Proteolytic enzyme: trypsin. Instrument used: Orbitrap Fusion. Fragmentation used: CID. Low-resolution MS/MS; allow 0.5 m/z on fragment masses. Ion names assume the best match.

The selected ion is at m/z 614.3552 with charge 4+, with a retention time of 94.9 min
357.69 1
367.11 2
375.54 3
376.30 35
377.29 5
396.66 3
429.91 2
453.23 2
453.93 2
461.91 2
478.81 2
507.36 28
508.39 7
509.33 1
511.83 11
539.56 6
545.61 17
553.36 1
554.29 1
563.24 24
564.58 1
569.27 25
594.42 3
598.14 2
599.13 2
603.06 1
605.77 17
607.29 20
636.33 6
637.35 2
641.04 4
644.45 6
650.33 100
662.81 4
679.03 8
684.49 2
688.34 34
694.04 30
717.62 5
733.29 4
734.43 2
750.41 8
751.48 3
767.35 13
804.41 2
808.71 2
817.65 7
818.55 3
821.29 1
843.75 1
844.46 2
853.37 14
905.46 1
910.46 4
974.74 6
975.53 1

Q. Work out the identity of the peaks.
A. b13 3+ 650.33, y1 376.30, b14 3+ 694.04, y2 507.36, b11 3+ 569.27, b12 3+ 607.29, b10 3+ 545.61, b11 2+ 853.37, b9 2+ 767.35, y4 750.41, b10 2+ 817.65, y2 isotope 508.39, b13 2+ 974.74, y3 636.33, b8 2+ 717.62, y1 isotope 377.29, y4 isotope 751.48, b6 2+ 594.42, y5-NH3 804.41, y6 2+ 461.91, y3 isotope 637.35

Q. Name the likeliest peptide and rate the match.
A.
* [TMT6plex]-RK[TMT6plex]DTIDFVVTANEMK[TMT6plex] - secure, 99%

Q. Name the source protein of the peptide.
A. Fe-hydrogenase (PAPYR_6388, A0ABQ8UFD4), residues 375 to 389 (other genes whose proteins hold it: 1).

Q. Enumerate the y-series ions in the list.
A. y1, y2, y3, y4 and y6.